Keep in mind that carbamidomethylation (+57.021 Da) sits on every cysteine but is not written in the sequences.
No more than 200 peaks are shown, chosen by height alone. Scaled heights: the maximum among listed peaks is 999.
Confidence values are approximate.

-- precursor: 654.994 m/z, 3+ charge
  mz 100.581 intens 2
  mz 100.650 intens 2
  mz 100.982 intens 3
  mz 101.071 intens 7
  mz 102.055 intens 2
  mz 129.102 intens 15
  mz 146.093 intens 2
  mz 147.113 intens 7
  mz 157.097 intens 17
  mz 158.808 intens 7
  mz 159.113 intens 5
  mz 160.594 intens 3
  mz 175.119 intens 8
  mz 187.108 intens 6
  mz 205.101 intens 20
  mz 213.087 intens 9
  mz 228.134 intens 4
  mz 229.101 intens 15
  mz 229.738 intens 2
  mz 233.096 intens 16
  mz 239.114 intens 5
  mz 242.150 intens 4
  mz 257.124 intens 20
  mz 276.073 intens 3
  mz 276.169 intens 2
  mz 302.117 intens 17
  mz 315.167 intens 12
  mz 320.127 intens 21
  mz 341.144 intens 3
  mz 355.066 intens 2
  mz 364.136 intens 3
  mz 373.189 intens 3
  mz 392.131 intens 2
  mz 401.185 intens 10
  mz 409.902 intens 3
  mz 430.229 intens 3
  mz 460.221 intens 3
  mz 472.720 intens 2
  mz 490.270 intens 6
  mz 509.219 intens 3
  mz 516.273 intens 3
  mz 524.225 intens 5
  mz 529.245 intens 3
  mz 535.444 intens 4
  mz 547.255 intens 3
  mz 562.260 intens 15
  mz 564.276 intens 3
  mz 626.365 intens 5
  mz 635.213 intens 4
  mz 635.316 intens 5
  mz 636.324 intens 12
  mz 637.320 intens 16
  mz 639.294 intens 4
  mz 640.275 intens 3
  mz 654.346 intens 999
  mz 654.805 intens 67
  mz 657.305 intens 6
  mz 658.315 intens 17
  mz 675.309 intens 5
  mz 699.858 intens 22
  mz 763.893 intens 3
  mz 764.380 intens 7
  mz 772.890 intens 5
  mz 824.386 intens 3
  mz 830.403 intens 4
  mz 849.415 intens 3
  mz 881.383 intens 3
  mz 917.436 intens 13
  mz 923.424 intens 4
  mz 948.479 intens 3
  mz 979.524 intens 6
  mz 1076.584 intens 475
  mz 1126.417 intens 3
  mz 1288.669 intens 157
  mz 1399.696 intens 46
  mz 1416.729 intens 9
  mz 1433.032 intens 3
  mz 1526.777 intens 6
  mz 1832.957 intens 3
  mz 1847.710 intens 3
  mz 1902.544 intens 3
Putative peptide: TMSVQQPDPPAANPKPER
Confidence: 99%
Competing matches: -
PTMs: none
Chemical formula: C83H135N25O28S
Theoretical neutral mass: 1961.9629 Da
Bonds covered: 10 of 17
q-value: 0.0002
Measured neutral mass: 1961.960 Da
Residues the ladder does not order: T1-M2, P7-D8, P10-N13, P14-P16
Assignments:
y10: 1076.584
y12: 1288.669
y13-NH3: 1399.696
y13-H2O++: 699.858
b3: 320.127
internal QQ: 257.124
a2: 205.101
b3-H2O: 302.117
b2: 233.096
y12-NH3++: 636.324
internal SVQ: 315.167
b4-H2O: 401.185
internal PD: 213.087
y13: 1416.729
y1: 175.119
imm. Q: 101.071
y14-NH3++: 764.380
y14-H2O: 1526.777
y9: 979.524
b6-H2O: 657.305
internal SV: 187.108
y9++: 490.270
y14++: 772.890
b6: 675.309
y5: 626.365
internal SV-CO: 159.113
internal VQ: 228.134
b16++: 830.403
y14-H2O++: 763.893
b5: 547.255
b5-H2O: 529.245
internal QPD: 341.144
imm. E: 102.055

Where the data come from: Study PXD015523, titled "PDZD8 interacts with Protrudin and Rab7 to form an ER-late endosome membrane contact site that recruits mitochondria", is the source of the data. The material is from Homo sapiens. The study identifies interaction partners of the ER protein PDZD8 and of Protrudin (ZFYVE27) to characterise an ER–late endosome membrane contact site. Endogenous proteins were immunoprecipitated from crosslinked HCT116 cells with anti-PDZD8 or anti-Protrudin antibodies, or without antibody as control, in three biological replicates each, and analysed by label-free mass spectrometry. Conditions of this sample: strain: HCT116; material: cells; treatment: DSP crosslinking; extract: immunoprecipitation, on-bead tryptic digest. The protein sample was treated with trypsin for digestion. Mass spectrometer used: Q Exactive Plus. Fragment m/z values are singly charged equivalents where a charge could be assigned, and as recorded otherwise.